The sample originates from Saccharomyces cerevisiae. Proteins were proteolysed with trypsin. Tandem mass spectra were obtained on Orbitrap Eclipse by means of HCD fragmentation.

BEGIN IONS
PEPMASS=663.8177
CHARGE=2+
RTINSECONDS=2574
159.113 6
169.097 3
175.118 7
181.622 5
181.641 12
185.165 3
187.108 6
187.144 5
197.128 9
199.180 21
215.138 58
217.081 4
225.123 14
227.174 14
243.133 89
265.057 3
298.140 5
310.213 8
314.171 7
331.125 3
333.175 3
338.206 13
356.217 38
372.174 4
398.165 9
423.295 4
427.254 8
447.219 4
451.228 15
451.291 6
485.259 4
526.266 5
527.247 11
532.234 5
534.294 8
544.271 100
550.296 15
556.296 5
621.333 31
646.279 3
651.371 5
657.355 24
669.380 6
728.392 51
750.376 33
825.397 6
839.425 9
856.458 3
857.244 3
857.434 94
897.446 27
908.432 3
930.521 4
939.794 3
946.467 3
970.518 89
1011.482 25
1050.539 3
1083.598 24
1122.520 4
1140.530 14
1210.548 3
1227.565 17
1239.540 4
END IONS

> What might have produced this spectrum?
VSENFEAVFER
Conf.: 99%
Other possibilities: nothing close

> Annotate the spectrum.
159.113,a2
169.097,b2-H2O
175.118,y1
187.108,b2
298.140,b3-H2O
331.125,SEN internal
451.228,y3
550.296,y4
621.333,y5
750.376,y6
897.446,y7
1011.482,y8
1122.520,y9-H2O
1140.530,y9
1227.565,y10
Probably mixed in: ELIIEALPNGEK/2 at m/z 663.37, with b2 243.133, y3 333.175, b3 356.217, y4 447.219, y5 544.271, y6 657.355, b6 669.380, y7 728.392, y8 857.434, y9 970.518, y10 1083.598